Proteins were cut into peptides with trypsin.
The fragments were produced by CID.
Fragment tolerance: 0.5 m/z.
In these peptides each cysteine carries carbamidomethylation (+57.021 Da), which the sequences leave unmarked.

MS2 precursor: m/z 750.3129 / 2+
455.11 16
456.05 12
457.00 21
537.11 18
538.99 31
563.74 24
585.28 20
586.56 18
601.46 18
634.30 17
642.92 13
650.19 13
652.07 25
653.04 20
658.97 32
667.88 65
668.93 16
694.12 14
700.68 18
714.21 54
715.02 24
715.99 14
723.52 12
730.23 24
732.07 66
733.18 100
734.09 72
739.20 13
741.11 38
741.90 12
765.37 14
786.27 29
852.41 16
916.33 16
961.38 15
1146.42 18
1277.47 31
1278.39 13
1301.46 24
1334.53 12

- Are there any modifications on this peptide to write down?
  No modifications to list.

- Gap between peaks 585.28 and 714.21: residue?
  The observed gap, 128.93, agrees with the residue mass of glutamate (E), 129.04.

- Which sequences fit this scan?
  {"VVEKEESDDDMGF": "confident"}

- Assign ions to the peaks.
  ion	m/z
b5	585.28
b12^2+	667.88
y12^2+	700.68
b6	714.21
b6 13C	715.02
prec-18^2+	741.11
y7	786.27
b8	916.33
b10	1146.42
b11	1277.47
b11 13C	1278.39
y11	1301.46
b12	1334.53

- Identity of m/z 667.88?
  m/z 667.88 is labelled b12^2+, which refers to the first 12 residues (VVEKEESDDDMG), charge 2+.

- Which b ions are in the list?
  b5, b6, b8, b10, b11 and b12.